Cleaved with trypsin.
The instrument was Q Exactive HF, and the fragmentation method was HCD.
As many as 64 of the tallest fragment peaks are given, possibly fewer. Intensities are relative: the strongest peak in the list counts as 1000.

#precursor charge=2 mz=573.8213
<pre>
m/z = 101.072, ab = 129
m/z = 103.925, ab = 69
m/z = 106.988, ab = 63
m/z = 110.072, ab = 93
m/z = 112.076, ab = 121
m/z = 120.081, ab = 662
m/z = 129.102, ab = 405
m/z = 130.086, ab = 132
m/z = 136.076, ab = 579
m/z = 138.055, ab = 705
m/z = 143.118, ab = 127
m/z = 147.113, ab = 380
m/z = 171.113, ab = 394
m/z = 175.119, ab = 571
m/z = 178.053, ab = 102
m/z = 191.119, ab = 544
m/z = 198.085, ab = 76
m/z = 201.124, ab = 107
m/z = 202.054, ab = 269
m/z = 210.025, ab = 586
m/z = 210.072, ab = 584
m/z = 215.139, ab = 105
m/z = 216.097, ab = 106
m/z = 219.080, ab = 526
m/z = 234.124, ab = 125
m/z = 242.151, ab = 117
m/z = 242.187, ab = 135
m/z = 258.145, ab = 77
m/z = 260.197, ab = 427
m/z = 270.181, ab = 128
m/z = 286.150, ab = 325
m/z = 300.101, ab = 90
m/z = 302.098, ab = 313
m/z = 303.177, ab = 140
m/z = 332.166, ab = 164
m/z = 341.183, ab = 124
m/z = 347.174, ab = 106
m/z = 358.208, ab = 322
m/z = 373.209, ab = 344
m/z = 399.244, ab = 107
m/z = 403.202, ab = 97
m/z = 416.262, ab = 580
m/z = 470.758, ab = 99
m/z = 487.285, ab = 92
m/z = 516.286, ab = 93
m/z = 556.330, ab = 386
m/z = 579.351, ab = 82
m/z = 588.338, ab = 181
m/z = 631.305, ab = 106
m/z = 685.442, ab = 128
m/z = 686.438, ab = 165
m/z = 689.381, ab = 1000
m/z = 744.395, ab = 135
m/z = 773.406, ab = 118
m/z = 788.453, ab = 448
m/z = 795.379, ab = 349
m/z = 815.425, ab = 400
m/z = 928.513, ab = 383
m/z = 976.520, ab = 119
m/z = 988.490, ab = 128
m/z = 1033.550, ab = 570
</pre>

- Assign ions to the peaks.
  689.381: y6, 1033.550: y10, 788.453: y7, 260.197: y2, 129.102: y1-18, 171.113: b2, 147.113: y1, 588.338: y5, 242.187: y2-18, 130.086: y1-17, 143.118: a2, 341.183: b4-18, 976.520: y9, 258.145: b3

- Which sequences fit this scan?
  LGSTVTVNDLK - 0.99
Likely co-fragmented peptide: AM(+15.99)IALDGTPNK (2+), giving 219.080: b2, 332.166: b3, 358.208: y3, 403.202: b4, 516.286: b5, 631.305: y6, 815.425: y8, 928.513: y9